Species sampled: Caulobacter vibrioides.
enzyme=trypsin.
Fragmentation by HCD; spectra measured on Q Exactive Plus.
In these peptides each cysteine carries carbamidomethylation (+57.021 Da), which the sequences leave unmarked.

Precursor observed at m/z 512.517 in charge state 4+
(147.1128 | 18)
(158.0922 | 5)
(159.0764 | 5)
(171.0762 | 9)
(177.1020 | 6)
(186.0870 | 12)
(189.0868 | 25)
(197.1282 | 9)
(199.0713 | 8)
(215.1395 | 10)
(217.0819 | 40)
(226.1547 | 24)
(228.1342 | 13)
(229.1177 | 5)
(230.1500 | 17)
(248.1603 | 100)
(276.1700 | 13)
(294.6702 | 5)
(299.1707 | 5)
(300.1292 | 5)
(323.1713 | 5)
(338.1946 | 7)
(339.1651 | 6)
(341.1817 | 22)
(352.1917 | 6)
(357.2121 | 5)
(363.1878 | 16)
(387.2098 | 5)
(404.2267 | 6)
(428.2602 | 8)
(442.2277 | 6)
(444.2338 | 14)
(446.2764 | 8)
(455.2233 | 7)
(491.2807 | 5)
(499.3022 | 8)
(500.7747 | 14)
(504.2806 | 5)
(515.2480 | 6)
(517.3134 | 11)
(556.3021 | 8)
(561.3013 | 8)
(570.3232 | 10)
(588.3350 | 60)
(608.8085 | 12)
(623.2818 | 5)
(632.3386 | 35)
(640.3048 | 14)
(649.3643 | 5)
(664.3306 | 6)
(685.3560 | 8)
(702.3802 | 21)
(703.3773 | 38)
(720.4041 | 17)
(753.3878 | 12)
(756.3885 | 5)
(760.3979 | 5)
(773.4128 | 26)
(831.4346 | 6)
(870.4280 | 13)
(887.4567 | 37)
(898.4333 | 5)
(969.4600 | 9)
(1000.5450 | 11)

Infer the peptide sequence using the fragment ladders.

Precursor neutral mass is 2046.039 Da (m/z 512.517, charge state 4+).

y series, read from the C-terminus, starting from water plus a proton (19.018):
y1 147.1128: +128.0950 = K
y2 248.1603: +101.0475 = T
y3 363.1878: +115.0275 = D
y4 491.2807: +128.0929 = K
y5 588.3350: +97.0543 = P
y6 702.3802: +114.0452 = N
y7 773.4128: +71.0326 = A
y8 887.4567: +114.0439 = N
y9 1000.5450: +113.0883 = L/I
From: last y ion; to: whole peptide (MH+); difference: 1046.50 = residues left unassigned

Reading from the N-terminal end, the b series starts at a proton (1.007):
b? 404.2267: +403.2194 = residues left unassigned
b? 517.3134: +113.0867 = L/I
b? 632.3386: +115.0252 = D
b? 703.3773: +71.0387 = A
b? 831.4346: +128.0573 = Q

The complement of y 1000.5450 lies 216.07 from b 831.4346: a gap consistent with D + T, or E + S

What the steps support is <gap 403.2194>LDAQ<gap 216.07>LNANPKDTK; they leave the rest open. Mass does not tell L from I, so L stands for either.

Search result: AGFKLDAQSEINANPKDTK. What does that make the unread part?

403.2194 = AGFK (calculated 403.222)
216.07 = SE (calculated 216.075)
Total: 2046.038 Da calculated, 2046.039 Da from the precursor.

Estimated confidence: high
Annotated peaks: [(147.1128, "y1 +K"), (248.1603, "y2 +T"), (363.1878, "y3 +D"), (491.2807, "y4 +K"), (588.3350, "y5 +P"), (294.6702, "y5^2+"), (702.3802, "y6 +N"), (773.4128, "y7 +A"), (387.2098, "y7^2+"), (887.4567, "y8 +N"), (444.2338, "y8^2+"), (1000.5450, "y9 +I"), (500.7747, "y9^2+"), (608.8085, "y11^2+ +SE"), (404.2267, "b4"), (517.3134, "b5 +L"), (632.3386, "b6 +D"), (703.3773, "b7 +A"), (352.1917, "b7^2+"), (831.4346, "b8 +Q"), (230.1500, "y2-H2O"), (570.3232, "y5-H2O"), (756.3885, "y7-NH3"), (870.4280, "y8-NH3"), (499.3022, "b5-H2O"), (515.2480, "b10-H2O^2+"), (664.3306, "b13-H2O^2+"), (158.0922, "int(NA-CO)"), (186.0870, "int(NA)"), (189.0868, "int(SE-CO)"), (199.0713, "int(SE-H2O)"), (217.0819, "int(SE)"), (226.1547, "int(PK)"), (228.1342, "int(IN)"), (229.1177, "int(LD)"), (276.1700, "int(FK)"), (299.1707, "int(INA)"), (300.1292, "int(NAN)"), (341.1817, "int(PKD)"), (357.2121, "int(KLD)"), (442.2277, "int(PKDT)"), (446.2764, "int(GFKL)"), (455.2233, "int(NPKD)"), (504.2806, "int(FKLD)")]